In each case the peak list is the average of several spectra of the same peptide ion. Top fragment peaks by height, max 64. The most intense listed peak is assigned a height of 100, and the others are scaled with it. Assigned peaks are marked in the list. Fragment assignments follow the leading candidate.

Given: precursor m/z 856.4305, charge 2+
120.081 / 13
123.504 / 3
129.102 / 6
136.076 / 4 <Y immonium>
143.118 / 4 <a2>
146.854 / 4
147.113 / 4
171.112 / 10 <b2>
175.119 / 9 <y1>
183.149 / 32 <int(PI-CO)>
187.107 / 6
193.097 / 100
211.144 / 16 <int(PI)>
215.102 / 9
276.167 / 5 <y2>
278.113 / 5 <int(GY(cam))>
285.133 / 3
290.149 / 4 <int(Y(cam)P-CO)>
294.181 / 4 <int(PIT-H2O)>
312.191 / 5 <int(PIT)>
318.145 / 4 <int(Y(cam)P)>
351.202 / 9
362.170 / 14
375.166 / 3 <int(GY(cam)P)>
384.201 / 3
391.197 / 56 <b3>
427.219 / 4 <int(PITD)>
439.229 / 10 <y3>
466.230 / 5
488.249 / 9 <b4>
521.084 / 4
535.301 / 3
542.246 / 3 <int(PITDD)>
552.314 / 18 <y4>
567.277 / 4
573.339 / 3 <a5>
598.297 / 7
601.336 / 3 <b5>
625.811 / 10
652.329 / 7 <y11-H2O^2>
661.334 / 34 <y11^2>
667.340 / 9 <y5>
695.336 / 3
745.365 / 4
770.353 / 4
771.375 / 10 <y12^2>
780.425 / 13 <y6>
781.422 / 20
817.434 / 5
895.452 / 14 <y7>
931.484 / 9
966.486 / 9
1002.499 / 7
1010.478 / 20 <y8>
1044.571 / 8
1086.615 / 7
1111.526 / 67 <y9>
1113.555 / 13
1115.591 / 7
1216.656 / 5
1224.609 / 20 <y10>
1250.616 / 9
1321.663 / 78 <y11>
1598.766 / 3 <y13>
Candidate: LGY(cam)PITDDLDIYTR
ID confidence: very high, 99%
Chemical formula: C77H118N18O26 | Monoisotopic mass: 1710.8465 Da | Intensity explained: 61% | Cleavages seen: 13 of 13 | Protein match: Outer membrane protein A (ompA, P0A910)

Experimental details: The analysed material came from Escherichia coli. The data were collected using HCD fragmentation.